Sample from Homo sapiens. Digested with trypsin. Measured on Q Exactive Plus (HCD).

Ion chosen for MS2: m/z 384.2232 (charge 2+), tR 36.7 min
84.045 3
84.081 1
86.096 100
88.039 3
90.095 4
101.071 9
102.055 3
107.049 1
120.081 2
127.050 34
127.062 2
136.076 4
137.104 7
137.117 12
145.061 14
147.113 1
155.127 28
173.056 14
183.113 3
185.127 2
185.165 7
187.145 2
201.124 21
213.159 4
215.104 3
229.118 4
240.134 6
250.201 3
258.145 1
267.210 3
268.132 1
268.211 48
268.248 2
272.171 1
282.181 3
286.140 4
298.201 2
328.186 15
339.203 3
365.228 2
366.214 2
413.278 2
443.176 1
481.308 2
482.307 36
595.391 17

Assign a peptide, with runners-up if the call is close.
GDIVDIK(+8)
Est. probability: 0.90

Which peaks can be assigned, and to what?
86.096 L/I immonium
268.211 y2
482.307 y4
155.127 y1
201.124 internal-DI-CO
595.391 y5
328.186 internal-DIV
173.056 b2
145.061 a2
137.117 y1-H2O
185.165 internal-IV-CO
229.118 internal-DI
286.140 b3
213.159 internal-IV
215.104 internal-VD
250.201 y2-H2O
88.039 D immonium
298.201 y5++
366.214 y3-NH3
365.228 y3-H2O
268.132 b3-H2O
258.145 a3

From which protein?
Large ribosomal subunit protein eL21 (RPL21, P46778), residues 37 to 43.